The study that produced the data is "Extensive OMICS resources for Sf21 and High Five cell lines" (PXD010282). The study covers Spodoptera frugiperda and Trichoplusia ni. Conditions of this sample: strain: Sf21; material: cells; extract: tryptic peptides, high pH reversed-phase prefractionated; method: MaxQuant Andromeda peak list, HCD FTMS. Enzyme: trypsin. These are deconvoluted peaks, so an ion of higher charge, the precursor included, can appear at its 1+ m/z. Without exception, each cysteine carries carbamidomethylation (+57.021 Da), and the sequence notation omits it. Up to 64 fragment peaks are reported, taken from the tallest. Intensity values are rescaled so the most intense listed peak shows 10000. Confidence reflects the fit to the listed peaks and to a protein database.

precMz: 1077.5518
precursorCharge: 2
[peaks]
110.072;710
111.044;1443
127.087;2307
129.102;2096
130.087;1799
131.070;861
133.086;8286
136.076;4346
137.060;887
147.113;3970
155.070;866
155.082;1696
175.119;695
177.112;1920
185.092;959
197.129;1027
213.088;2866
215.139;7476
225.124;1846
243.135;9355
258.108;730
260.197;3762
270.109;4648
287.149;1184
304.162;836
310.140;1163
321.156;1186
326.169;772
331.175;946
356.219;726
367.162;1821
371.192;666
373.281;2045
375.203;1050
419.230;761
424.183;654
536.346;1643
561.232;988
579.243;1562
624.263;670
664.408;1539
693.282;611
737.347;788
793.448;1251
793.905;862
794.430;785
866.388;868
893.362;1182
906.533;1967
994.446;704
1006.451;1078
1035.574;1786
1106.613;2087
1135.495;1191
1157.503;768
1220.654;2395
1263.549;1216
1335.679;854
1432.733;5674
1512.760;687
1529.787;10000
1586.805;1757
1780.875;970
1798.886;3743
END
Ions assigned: 147.113 y1 +K; 260.197 y2 +I; 373.281 y3 +L; 536.346 y4 +Y; 664.408 y5 +Q; 793.448 y6 +E; 906.533 y7 +L; 1035.574 y8 +E; 1106.613 y9 +A; 1220.654 y10 +N; 1335.679 y11 +D; 1432.733 y12 +P; 1529.787 y13 +P; 1586.805 y14 +G; 793.905 y14++; 1798.886 y16 +PD; 243.135 b2 +EL; 356.219 b3 +L; 129.102 y1-H2O; 130.087 y1-NH3; 1512.760 y13-NH3; 1780.875 y16-H2O; 225.124 b2-H2O; 215.139 a2; 127.087 internal GP-CO; 155.082 internal GP; 185.092 internal PD-CO; 213.088 internal PD; 258.108 internal EQ; 270.109 internal PDG; 310.140 internal PPD; 326.169 internal LPD; 367.162 internal PDGP; 371.192 internal LEQ; 424.183 internal PPDN; 579.243 internal PDGPPD; 624.263 internal PPDNAE; 136.076 imm(Y)
Call: ELLPDGPPDNAELEQYLIK
Certainty: firm
Chemical formula: C97H152N22O33 | Intensity explained: 74% | Bond coverage: 16 of 18 | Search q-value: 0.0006 | Neutral mass: 2153.089 Da | Residues the ladder does not order: E1-L2, P4-D5